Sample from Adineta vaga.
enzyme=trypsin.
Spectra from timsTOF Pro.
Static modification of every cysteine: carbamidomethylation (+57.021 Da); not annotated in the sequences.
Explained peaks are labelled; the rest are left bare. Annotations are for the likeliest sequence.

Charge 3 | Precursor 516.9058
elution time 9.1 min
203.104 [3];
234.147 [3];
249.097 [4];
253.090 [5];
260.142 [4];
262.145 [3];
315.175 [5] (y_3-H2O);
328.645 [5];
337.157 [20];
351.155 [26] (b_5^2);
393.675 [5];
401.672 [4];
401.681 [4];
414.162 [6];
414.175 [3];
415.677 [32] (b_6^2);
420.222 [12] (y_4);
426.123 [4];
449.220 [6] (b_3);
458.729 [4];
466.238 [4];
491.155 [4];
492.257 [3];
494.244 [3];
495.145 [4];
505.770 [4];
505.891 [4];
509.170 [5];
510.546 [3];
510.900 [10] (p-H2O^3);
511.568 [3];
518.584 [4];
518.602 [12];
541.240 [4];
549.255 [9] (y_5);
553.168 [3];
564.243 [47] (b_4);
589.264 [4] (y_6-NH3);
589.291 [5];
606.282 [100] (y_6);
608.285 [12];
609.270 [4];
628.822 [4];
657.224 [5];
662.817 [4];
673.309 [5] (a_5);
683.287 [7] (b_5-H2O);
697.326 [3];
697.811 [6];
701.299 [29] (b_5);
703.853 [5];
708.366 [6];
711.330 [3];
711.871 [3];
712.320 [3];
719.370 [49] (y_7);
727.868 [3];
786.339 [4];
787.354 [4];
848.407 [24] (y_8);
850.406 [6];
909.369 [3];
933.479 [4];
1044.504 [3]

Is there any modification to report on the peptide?
No.

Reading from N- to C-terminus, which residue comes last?
Residue: arginine (R).

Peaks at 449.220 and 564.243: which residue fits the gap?
Measured gap 115.023 versus residue mass 115.027: a match to aspartate (D).

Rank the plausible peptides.
RYEDHELGESASR
Confidence in the match: high
Also possible: none found

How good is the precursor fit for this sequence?
Calc. m/z 516.9061, error -0.6 ppm.

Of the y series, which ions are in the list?
y4, y5, y6, y7 and y8.